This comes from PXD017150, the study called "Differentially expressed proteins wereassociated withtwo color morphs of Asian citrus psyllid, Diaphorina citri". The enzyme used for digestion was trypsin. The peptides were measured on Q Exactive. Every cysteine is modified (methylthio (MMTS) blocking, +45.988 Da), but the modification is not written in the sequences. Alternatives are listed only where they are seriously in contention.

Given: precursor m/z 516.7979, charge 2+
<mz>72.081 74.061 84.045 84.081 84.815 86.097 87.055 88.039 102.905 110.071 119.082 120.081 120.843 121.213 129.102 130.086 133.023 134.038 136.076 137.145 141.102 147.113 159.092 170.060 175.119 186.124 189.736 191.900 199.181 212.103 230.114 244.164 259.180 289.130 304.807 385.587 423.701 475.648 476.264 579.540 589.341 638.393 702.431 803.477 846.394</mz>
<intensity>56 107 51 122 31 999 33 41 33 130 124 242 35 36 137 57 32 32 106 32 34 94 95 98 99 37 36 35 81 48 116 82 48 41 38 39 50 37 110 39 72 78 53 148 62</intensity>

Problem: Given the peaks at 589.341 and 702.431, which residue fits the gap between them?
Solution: The spacing comes out at 113.090. That corresponds to leucine or isoleucine (L/I), residue mass 113.084.

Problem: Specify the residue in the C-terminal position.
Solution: Arginine [R].

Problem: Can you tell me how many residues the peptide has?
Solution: 9 residues in total.

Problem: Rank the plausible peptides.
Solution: TQTLLGLMR
Confidence in the match: 0.99

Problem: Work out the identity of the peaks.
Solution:
ion	m/z
a1	74.061
immonium Q-NH3	84.045
immonium L/I	86.097
y1	175.119
b2-H2O	212.103
b2	230.114
y2-NH3	289.130
y4	476.264
y5	589.341
y6	702.431
y7	803.477

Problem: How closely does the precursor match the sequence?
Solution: Calc. m/z 516.7972, error +1.4 ppm.

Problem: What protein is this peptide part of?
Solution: microsomal epoxide hydrolase (LOC103512380, A0A1S4EFE4), residues 381 to 389.

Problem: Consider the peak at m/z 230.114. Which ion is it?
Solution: m/z 230.114 is b2: the first 2 residues (TQ), charge 1+.

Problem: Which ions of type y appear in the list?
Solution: y1, y4, y5, y6 and y7.